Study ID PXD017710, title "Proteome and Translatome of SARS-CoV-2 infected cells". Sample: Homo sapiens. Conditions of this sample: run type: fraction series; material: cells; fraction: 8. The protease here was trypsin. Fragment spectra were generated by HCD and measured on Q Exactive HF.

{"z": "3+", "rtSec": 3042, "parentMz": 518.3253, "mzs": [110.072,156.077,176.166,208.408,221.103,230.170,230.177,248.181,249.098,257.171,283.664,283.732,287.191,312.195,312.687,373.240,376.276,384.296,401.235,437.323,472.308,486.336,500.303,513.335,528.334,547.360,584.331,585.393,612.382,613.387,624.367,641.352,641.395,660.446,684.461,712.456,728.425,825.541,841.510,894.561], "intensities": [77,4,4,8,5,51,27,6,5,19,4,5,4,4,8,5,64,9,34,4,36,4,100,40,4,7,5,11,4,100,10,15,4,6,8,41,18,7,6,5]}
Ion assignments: 376.276 (y1 +K(+229.16)) | 513.335 (y2 +H) | 257.171 (y2^2) | 641.395 (y3 +Q) | 728.425 (y4 +S) | 841.510 (y5 +L) | 287.191 (b1 +(+229.16)-G) | 401.235 (b2 +N) | 500.303 (b3 +V) | 613.387 (b4 +L) | 712.456 (b5 +V) | 825.541 (b6 +L) | 624.367 (y3-17) | 312.687 (y3-17^2) | 894.561 (b7-18) | 373.240 (a2) | 472.308 (a3) | 585.393 (a4) | 684.461 (a5) | 110.072 (immonium H) | 230.170 (tag ion)
Possible peptides:
1. (+229.16)-GNVLVLSQHK(+229.16) (confidence 99%)
Explained intensity: 83%; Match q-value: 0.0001; Taxon: Homo sapiens; Measured neutral mass: 1551.954 Da; Order not shown by the fragments: none